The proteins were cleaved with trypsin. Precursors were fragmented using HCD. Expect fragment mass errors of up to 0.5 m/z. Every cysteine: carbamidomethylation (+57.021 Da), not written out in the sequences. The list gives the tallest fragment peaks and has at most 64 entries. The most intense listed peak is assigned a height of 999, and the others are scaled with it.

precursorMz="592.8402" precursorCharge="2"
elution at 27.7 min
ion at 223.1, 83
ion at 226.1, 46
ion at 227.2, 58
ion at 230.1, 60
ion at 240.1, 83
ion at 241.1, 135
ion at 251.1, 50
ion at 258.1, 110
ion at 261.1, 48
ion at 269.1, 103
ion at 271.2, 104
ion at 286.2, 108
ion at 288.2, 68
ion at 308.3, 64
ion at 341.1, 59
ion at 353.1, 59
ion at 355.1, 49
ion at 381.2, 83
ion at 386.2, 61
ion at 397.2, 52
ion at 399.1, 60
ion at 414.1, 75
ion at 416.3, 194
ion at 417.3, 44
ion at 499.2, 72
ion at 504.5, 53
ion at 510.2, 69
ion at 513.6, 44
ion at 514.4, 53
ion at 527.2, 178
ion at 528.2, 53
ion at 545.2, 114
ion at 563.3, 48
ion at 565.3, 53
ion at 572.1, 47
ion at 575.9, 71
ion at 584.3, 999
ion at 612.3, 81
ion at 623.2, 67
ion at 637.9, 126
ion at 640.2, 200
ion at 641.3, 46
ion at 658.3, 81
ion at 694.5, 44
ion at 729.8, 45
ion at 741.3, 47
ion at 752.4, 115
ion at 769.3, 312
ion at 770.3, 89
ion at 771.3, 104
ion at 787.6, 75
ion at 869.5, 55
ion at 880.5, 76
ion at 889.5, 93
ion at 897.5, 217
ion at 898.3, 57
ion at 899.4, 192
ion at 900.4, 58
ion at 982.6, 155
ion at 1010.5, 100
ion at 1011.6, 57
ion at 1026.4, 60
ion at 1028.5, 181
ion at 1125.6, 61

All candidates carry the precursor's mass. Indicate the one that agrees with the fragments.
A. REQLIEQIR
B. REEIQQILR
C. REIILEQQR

Option A: REQLIEQIR. Looking at matched b and y ions, we get 16 for A, 10 for B and 6 for C.

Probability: 0.99
Fragment matches:
288.2 → y2
416.3 → y3
545.2 → y4
658.3 → y5
771.3 → y6
899.4 → y7
1028.5 → y8
286.2 → b2
414.1 → b3
527.2 → b4
769.3 → b6
897.5 → b7
1010.5 → b8
271.2 → y2-NH3
399.1 → y3-NH3
269.1 → b2-NH3
397.2 → b3-NH3
510.2 → b4-NH3
623.2 → b5-NH3
752.4 → b6-NH3
258.1 → a2
499.2 → a4
612.3 → a5
741.3 → a6
869.5 → a7
417.3 → y3 13C
770.3 → b6 13C
898.3 → b7 13C
900.4 → y7 13C
1011.6 → b8 13C